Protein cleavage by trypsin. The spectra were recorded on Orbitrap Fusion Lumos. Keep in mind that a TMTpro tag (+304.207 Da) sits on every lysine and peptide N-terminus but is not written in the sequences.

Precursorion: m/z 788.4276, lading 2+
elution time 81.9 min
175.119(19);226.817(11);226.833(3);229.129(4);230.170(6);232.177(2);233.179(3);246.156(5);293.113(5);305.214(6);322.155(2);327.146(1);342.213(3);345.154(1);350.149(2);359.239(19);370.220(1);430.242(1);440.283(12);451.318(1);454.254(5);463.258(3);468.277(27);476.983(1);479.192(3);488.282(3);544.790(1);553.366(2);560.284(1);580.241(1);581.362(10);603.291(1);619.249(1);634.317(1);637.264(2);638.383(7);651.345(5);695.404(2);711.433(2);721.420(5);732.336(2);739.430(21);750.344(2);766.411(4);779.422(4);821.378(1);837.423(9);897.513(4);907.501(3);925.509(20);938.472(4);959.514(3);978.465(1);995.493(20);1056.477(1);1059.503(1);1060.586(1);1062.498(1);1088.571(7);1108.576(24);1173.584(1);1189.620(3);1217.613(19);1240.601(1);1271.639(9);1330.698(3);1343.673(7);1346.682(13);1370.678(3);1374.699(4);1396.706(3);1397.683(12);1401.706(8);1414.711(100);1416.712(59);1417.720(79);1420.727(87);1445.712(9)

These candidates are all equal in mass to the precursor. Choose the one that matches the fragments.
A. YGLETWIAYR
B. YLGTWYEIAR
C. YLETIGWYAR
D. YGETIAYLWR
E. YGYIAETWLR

YLGTWYEIAR (B). Matches among the b and y ions: 5 for A, 17 for B, 7 for C, 3 for D and 3 for E.

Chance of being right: 99%
Fragment matches: [(175.12, "y1"), (229.13, "y2-NH3"), (246.16, "y2"), (305.21, "intact tag"), (327.15, "GTW-H2O internal"), (342.21, "y3-NH3"), (345.15, "GTW internal"), (359.24, "y3"), (440.28, "a1"), (468.28, "b1"), (479.19, "WYE internal"), (488.28, "y4"), (553.37, "a2"), (580.24, "TWYE internal"), (581.36, "b2"), (634.32, "y5-NH3"), (638.38, "b3"), (651.35, "y5"), (711.43, "a4"), (721.42, "b4-H2O"), (739.43, "b4"), (779.42, "precursor-H2O++"), (837.42, "y6"), (897.51, "a5"), (907.50, "b5-H2O"), (925.51, "b5"), (938.47, "y7"), (978.47, "y8-NH3"), (995.49, "y8"), (1088.57, "b6"), (1108.58, "y9"), (1189.62, "a7"), (1217.61, "b7"), (1330.70, "b8")]